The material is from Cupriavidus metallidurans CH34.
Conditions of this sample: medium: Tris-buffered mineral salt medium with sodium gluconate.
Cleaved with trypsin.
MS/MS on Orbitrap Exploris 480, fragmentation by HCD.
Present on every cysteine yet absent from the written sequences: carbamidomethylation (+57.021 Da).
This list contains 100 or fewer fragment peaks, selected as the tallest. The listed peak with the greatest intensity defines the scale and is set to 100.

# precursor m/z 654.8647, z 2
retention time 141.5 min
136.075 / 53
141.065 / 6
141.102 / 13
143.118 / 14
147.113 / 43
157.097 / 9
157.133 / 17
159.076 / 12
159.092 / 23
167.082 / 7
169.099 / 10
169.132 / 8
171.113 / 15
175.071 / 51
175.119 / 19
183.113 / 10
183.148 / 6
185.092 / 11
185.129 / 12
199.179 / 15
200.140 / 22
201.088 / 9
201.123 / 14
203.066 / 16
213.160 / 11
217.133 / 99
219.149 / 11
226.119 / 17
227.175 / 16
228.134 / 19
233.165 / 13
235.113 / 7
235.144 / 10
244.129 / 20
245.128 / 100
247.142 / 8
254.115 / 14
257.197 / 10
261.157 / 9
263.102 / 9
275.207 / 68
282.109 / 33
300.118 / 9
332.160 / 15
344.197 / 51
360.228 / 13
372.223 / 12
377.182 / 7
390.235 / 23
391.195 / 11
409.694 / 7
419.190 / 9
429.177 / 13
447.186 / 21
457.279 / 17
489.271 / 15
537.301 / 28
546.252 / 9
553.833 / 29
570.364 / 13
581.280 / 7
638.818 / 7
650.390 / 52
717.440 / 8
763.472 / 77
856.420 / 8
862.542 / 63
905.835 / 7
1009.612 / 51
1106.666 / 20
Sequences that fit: {"DSPFVLLFDKK": "near certain"}
PTMs: none | Monoisotopic mass: 1307.7125 Da | Precursor error: +1.8 ppm | Explained intensity: 74% | Bonds covered: 9 of 10 | Species: Cupriavidus metallidurans | Cleavage: one end was not made by the enzyme | Order not fixed by the main ion series: D1-S2
Explained peaks: [(147.11, "y1 +K"), (275.21, "y2 +K"), (390.24, "y3 +D"), (537.30, "y4 +F"), (650.39, "y5 +L"), (763.47, "y6 +L"), (862.54, "y7 +V"), (1009.61, "y8 +F"), (1106.67, "y9 +P"), (553.83, "y9++"), (203.07, "b2 +DS"), (300.12, "b3 +P"), (447.19, "b4 +F"), (546.25, "b5 +V"), (257.20, "y2-H2O"), (372.22, "y3-H2O"), (282.11, "b3-H2O"), (429.18, "b4-H2O"), (175.07, "a2"), (419.19, "a4"), (157.10, "internal SP-CO"), (167.08, "internal SP-H2O"), (185.09, "internal SP"), (199.18, "internal LL-CO"), (213.16, "internal VL"), (217.13, "internal PF-CO"), (219.15, "internal FV-CO"), (227.18, "internal LL"), (233.17, "internal LF-CO"), (244.13, "internal DK"), (245.13, "internal PF"), (247.14, "internal FV"), (261.16, "internal LF"), (263.10, "internal FD"), (332.16, "internal SPF"), (344.20, "internal PFV"), (360.23, "internal FVL"), (391.20, "internal FDK"), (457.28, "internal PFVL"), (489.27, "internal LLFD"), (570.36, "internal PFVLL")]